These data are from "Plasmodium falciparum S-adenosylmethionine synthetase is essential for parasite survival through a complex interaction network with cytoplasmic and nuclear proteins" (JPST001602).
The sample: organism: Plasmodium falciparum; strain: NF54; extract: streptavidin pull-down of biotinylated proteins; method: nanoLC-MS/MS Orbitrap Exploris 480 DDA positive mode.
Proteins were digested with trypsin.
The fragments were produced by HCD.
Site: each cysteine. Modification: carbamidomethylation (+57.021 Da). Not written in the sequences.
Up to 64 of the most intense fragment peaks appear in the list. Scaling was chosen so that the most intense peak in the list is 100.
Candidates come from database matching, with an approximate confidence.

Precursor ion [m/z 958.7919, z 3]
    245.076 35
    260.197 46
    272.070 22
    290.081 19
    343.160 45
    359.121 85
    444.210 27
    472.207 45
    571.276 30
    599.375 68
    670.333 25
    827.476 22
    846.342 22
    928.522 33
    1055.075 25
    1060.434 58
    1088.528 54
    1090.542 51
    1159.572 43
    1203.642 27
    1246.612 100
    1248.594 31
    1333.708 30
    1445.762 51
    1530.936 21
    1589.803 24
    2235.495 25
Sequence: ECVDNDLVDILNDISACTNNPEIIK [probable, 90%]
PTMs: only the fixed ones | Chemical formula: C119H196N32O46S2 | Calculated monoisotopic mass: 2873.3423 Da | Intensity explained: 53% | Bond coverage: 10 of 24 | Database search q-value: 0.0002 | Observed mass: 2873.354 Da | Residues the ladder does not order: E1-C2, V3-L7, V8-D9, I10-I14, P21-I23, I24-K25
Annotated peaks:
    245.076 35 = ?
    260.197 46 = y2
    272.070 22 = b2-18
    290.081 19 = b2
    343.160 45 = NDL internal
    359.121 85 = ?
    444.210 27 = ?
    472.207 45 = ?
    571.276 30 = y10-18(2+)
    599.375 68 = y5
    670.333 25 = ?
    827.476 22 = y7
    846.342 22 = b7
    928.522 33 = y8
    1055.075 25 = ?
    1060.434 58 = b9
    1088.528 54 = y9
    1090.542 51 = ?
    1159.572 43 = y10
    1203.642 27 = ?
    1246.612 100 = y11
    1248.594 31 = ?
    1333.708 30 = ?
    1445.762 51 = ?
    1530.936 21 = ?
    1589.803 24 = ?
    2235.495 25 = ?